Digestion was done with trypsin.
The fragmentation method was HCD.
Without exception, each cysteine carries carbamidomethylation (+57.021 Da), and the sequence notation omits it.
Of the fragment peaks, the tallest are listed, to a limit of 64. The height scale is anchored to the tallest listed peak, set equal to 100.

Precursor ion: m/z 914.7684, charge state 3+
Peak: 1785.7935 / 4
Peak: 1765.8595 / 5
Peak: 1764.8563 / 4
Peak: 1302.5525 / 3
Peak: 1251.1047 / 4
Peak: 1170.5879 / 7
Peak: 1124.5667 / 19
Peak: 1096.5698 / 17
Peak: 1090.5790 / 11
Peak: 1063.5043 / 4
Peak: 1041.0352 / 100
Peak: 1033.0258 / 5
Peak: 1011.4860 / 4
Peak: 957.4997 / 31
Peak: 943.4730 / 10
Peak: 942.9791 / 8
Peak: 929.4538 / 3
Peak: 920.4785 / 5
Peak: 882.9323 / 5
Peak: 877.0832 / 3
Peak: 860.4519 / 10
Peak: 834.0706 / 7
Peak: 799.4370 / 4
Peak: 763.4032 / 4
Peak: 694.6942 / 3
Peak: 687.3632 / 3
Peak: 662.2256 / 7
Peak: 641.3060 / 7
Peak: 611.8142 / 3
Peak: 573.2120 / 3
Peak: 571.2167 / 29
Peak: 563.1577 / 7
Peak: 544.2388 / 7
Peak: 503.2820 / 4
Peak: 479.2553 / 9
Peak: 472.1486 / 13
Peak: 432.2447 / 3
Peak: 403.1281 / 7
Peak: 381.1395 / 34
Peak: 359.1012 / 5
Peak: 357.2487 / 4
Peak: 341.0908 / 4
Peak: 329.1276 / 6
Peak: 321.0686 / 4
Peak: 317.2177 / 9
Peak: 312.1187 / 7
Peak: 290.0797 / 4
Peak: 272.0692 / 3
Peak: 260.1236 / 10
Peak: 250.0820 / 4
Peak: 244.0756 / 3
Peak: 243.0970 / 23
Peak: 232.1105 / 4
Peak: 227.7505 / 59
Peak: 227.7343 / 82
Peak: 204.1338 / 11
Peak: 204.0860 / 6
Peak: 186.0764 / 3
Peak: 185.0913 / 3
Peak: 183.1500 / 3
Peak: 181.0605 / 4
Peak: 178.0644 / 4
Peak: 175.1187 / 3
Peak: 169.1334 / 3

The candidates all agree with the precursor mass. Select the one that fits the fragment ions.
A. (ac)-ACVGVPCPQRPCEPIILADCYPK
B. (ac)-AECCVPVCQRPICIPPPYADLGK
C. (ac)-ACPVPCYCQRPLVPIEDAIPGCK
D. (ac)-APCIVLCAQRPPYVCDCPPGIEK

Final answer: B, (ac)-AECCVPVCQRPICIPPPYADLGK.

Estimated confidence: confident, 99%
Identified fragments: [(204.1338, "y2"), (317.2177, "y3"), (432.2447, "y4"), (503.2820, "y5"), (763.4032, "y7"), (860.4519, "y8"), (957.4997, "y9"), (479.2553, "y9^2"), (942.9791, "y16^2"), (1041.0352, "y18^2"), (1090.5790, "y19^2"), (1170.5879, "y20^2"), (834.0706, "y21^3"), (877.0832, "y22^3"), (243.0970, "b2"), (403.1281, "b3"), (563.1577, "b4"), (662.2256, "b5"), (1785.7935, "b14"), (544.2388, "int PPYAD"), (943.4730, "y16^2 M+1")]